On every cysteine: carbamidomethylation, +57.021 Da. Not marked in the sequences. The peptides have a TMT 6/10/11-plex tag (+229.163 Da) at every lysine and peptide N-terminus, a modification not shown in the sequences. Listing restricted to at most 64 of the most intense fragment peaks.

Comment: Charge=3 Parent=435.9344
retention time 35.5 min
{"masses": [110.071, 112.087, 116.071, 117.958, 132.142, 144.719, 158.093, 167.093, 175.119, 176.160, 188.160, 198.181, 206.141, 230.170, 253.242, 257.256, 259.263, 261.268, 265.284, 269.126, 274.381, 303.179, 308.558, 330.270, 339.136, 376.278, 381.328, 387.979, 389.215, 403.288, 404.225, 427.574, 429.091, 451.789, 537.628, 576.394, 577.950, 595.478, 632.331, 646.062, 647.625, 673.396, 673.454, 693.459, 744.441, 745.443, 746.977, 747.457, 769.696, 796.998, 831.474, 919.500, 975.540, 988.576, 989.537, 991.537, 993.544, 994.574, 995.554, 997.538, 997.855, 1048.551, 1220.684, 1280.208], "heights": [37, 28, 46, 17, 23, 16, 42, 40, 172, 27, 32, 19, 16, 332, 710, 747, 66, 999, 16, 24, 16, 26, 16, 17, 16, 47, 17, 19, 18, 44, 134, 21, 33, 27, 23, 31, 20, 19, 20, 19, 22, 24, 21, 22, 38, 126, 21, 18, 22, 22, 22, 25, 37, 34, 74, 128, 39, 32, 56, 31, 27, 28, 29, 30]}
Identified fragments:
| m/z | ion |
|---|---|
| 230.170 | intact tag |
| 175.119 | y(1) |
| 404.225 | y(3) |
| 158.093 | y(1)-17 |
| 112.087 | immonium R-17 |
| 451.789 | b(4)(2+) |
| 303.179 | y(2) |
| 632.331 | y(5) |
Call: SKLDTQR, highly likely
Modified residues: only the fixed ones
Mass error: -0.3 ppm

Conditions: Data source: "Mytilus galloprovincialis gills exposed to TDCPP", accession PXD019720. Sample organism: Mytilus galloprovincialis. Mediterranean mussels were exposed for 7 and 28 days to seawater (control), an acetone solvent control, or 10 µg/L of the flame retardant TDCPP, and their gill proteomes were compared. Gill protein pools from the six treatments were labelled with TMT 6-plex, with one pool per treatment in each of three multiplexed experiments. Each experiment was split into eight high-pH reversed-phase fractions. Sample details: run type: fraction series; material: gills; mixed conditions: control, solvent control (acetone) and TDCPP 10 µg/L at 7 and 28 days; extract: high pH reversed-phase peptide fraction; fraction: fraction 6. Proteolysis: trypsin. Instrument used: LTQ Orbitrap Elite.